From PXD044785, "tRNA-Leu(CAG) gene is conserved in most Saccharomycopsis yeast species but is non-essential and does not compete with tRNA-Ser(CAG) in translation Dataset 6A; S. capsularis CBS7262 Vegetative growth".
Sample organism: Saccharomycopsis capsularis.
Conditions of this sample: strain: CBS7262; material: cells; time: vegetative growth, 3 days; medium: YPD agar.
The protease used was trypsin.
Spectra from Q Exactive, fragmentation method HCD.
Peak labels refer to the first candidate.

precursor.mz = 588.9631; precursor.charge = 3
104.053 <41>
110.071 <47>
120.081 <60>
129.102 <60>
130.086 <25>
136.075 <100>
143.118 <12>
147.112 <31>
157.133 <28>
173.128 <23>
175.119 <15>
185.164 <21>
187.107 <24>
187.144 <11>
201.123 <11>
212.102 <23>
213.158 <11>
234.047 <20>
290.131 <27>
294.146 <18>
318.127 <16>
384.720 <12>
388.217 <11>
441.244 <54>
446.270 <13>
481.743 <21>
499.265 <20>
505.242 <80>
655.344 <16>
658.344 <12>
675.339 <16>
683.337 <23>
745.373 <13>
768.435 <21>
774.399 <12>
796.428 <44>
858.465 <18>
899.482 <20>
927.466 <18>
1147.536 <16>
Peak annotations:
147.112	y1 +K
294.146	y2 +M[Oxidation]
505.242	y4 +PN
675.339	y6 +GI
655.344	y12^2
683.337	b7
796.428	b8 +L
927.466	b9 +M
1147.536	b11 +YG
129.102	y1-H2O
130.086	y1-NH3
441.244	y4-CH4SO
768.435	a8
212.102	PN internal
104.053	immonium M
136.075	immonium Y
Proposed peptide: SDRPGGLLMYGIPNM[Oxidation]K (0.99)
Modified residues: oxidation on M15
Chemical formula: C76H125N21O23S2
Monoisotopic mass: 1763.8699 Da
Error: -1.4 ppm
Protein match: Glutamate synthase [NADH] (DASC09_052970, A0AAV5QU99)
Residues: 1813-1828
Precursor neutral mass: 1763.867 Da
Residues whose order the peaks leave open: S1-P4, G5-L7, P13-N14